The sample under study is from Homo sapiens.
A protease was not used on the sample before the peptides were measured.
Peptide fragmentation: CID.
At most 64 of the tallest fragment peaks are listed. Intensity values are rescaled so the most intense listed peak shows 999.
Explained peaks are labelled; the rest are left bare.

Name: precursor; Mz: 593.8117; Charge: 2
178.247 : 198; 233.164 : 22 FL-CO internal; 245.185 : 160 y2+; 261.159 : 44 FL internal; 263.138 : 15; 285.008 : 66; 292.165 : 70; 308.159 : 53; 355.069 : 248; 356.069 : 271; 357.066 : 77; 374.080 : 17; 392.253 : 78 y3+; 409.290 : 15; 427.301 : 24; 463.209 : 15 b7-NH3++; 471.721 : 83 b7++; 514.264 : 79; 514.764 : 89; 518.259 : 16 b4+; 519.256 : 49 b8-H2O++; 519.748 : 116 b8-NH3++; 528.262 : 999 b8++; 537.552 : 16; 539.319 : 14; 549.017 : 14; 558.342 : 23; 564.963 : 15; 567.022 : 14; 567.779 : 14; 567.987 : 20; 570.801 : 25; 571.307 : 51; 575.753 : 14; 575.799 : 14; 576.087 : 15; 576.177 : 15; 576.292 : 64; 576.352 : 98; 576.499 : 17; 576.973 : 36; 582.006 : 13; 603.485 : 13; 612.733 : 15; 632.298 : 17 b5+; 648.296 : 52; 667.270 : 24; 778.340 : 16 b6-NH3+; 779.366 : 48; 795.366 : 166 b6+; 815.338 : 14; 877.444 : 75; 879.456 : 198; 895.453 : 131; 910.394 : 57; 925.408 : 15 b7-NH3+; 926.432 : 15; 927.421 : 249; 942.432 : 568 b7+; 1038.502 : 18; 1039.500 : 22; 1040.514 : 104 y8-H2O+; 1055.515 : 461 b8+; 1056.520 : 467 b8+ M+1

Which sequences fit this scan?
1. KEPYNYFLL [high, 99%]

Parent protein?
Transformation/transcription domain-associated protein (TRRAP, Q9Y4A5), residues 751 to 759.

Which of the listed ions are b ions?
b4, b5, b6, b7 and b8.

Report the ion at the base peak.
The peak at m/z 528.262 is the ion b8++, which here means the first 8 residues (KEPYNYFL), charge 2+.

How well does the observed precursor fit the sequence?
Calculation gives m/z 593.8108, hence an error of +1.5 ppm.